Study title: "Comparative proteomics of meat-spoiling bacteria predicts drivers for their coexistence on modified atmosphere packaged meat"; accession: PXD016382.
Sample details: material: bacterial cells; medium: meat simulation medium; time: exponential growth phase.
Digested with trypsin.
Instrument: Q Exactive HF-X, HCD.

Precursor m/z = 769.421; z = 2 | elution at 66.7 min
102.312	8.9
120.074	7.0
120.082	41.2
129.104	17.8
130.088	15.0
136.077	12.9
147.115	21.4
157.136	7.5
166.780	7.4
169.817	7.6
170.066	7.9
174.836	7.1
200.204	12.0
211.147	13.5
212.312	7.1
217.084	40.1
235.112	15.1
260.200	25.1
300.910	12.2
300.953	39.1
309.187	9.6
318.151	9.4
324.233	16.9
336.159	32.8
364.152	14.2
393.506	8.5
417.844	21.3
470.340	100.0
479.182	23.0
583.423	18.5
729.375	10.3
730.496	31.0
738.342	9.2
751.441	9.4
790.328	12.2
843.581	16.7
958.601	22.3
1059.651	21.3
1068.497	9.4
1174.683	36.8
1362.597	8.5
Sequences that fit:
* TN(deam)FDTDLFLPIIK (prob. 0.98)
Modified residues: deamidation on N2
Chemical formula: C73H112N14O22
Monoisotopic mass: 1536.8076 Da
Intensity explained: 69%
Bond coverage: 10 of 12
Order not shown by the fragments: T1-N2, P10-I11
Ions assigned:
102.312	8.9 "unassigned"
120.074	7.0 "unassigned"
120.082	41.2 "imm F"
129.104	17.8 "y1-H2O"
130.088	15.0 "y1-NH3"
136.077	12.9 "unassigned"
147.115	21.4 "y1"
157.136	7.5 "unassigned"
166.780	7.4 "unassigned"
169.817	7.6 "unassigned"
170.066	7.9 "unassigned"
174.836	7.1 "unassigned"
200.204	12.0 "unassigned"
211.147	13.5 "internal LP"
212.312	7.1 "unassigned"
217.084	40.1 "b2"
235.112	15.1 "unassigned"
260.200	25.1 "y2"
300.910	12.2 "unassigned"
300.953	39.1 "unassigned"
309.187	9.6 "unassigned"
318.151	9.4 "unassigned"
324.233	16.9 "internal LPI"
336.159	32.8 "a3"
364.152	14.2 "b3"
393.506	8.5 "unassigned"
417.844	21.3 "unassigned"
470.340	100.0 "y4"
479.182	23.0 "b4"
583.423	18.5 "y5"
729.375	10.3 "unassigned"
730.496	31.0 "y6"
738.342	9.2 "unassigned"
751.441	9.4 "unassigned"
790.328	12.2 "b7-H2O"
843.581	16.7 "y7"
958.601	22.3 "y8"
1059.651	21.3 "y9"
1068.497	9.4 "b9"
1174.683	36.8 "y10"
1362.597	8.5 "unassigned"